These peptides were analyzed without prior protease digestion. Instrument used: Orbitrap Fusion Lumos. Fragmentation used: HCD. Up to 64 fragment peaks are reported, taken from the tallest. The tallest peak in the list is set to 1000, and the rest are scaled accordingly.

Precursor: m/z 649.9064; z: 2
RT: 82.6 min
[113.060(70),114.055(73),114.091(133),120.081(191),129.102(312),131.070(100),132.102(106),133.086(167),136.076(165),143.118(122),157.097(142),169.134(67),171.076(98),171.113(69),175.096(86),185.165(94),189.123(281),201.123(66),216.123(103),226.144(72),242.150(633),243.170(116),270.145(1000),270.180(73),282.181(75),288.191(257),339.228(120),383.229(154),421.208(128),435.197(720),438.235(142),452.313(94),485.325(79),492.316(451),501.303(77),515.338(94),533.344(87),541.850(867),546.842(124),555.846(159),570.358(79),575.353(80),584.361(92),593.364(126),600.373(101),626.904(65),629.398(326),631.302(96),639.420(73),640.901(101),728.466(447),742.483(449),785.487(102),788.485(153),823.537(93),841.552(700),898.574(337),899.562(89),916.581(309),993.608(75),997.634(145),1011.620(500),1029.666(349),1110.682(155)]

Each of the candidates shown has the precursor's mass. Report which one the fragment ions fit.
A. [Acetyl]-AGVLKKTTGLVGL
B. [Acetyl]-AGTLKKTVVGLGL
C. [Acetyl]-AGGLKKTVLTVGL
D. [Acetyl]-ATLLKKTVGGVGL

Choice A ([Acetyl]-AGVLKKTTGLVGL).

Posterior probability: 0.99
Peak labels: {"114.055": "b(1)", "114.091": "y(1)-H2O", "129.102": "int GV-CO", "132.102": "y(1)", "157.097": "int GV", "171.076": "b(2)", "171.113": "y(2)-H2O", "189.123": "y(2)", "242.150": "a(3)", "270.145": "b(3)", "270.180": "y(3)-H2O", "288.191": "y(3)", "383.229": "b(4)", "515.338": "y(10)++", "546.842": "b(11)-H2O++", "555.846": "b(11)++", "575.353": "b(12)-H2O++", "584.361": "b(12)++", "639.420": "b(6)", "640.901": "precursor-H2O++", "788.485": "y(8)", "898.574": "y(9)-H2O", "899.562": "y(9)-NH3", "916.581": "y(9)", "993.608": "b(10)-H2O", "1011.620": "b(10)", "1029.666": "y(10)", "1110.682": "b(11)"}